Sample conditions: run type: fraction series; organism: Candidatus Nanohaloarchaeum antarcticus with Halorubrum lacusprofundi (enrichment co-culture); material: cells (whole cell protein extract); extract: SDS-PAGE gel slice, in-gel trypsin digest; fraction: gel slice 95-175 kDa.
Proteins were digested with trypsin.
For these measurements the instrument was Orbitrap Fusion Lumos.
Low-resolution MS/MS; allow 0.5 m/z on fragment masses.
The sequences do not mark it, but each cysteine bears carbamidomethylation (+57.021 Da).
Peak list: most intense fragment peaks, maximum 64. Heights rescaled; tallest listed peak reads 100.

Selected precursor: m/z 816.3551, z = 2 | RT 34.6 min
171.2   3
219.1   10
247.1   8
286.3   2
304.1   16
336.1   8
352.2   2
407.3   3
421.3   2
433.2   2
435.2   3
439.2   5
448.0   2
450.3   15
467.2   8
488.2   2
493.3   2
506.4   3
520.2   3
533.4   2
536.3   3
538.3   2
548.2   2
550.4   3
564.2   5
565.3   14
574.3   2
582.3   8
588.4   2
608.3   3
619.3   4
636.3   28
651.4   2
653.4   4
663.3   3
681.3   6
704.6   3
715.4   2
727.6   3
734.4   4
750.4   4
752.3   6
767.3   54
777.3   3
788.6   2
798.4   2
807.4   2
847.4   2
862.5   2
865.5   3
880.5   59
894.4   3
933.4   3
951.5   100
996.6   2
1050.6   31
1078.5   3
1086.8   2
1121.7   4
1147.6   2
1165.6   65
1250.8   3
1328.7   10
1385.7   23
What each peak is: y9 at 951.5 | y11 at 1165.6 | y8 at 880.5 | y7 at 767.3 | y10 at 1050.6 | y6 at 636.3 | y13 at 1385.7 | b3 at 304.1 | y4 at 450.3 | y5 at 565.3 | a2 at 219.1 | y12 at 1328.7 | b5 at 582.3 | b2 at 247.1 | b4 at 467.2 | b6 at 681.3 | b7 at 752.3 | b5-H2O at 564.2 | a4 at 439.2 | y6-NH3 at 619.3 | b7-H2O at 734.4 | a6 at 653.4 | b8 at 865.5 | b6-H2O at 663.3 | y11-H2O at 1147.6 | b8-H2O at 847.4 | precursor-H2O^2 at 807.4 | y8-H2O at 862.5 | b3-H2O at 286.3 | y4-NH3 at 433.2
Best match: DMGYDVALMADSTSR
Match confidence: near certain
Calculated mass: 1630.6967 Da
Precursor error: -0.6 ppm
Share of listed intensity explained: 84%
Bonds covered: 10 of 14
Observed mass: 1630.696 Da